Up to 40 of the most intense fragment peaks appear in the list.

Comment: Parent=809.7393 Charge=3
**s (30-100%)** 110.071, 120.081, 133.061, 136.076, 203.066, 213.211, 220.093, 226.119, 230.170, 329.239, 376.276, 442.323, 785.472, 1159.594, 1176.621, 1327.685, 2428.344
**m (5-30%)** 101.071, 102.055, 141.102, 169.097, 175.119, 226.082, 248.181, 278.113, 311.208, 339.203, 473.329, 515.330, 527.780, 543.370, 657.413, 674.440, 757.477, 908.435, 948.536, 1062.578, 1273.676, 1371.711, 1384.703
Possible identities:
  [TMT6plex]-VITNQYNNPAGLYSSENISN [0.99]
Calculated monoisotopic mass: 2426.1917 Da; Error: +1.8 ppm; Bonds covered: 11 of 19; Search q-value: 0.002; Organism: Homo sapiens; Order not fixed by the main ion series: A10-I18
Peak identities:
* 133.06 = y1
* 220.09 = y2
* 329.24 = b1
* 442.32 = b2
* 543.37 = b3
* 657.41 = b4
* 785.47 = b5
* 948.54 = b6
* 1062.58 = b7
* 1176.62 = b8
* 1273.68 = b9
* 203.07 = y2-NH3
* 1159.59 = b8-NH3
* 1327.69 = b10-NH3
* 1384.70 = b11-NH3
* 757.48 = a5
* 141.10 = PA-CO internal
* 169.10 = PA internal
* 226.12 = PAG internal
* 278.11 = YN internal
* 339.20 = PAGL internal
* 101.07 = imm Q
* 102.06 = imm E
* 136.08 = imm Y
* 230.17 = whole tag

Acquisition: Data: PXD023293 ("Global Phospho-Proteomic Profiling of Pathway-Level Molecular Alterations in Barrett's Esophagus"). The material is from Homo sapiens. Conditions of this sample: material: esophageal biopsy; multiplexed: Barrett's esophagus, paired adjacent normal and non-Barrett's control biopsies. Enzymatic digestion was performed using trypsin. Instrument: Q Exactive HF-X. Where isotope peaks gave a fragment's charge, it was converted to its singly charged m/z.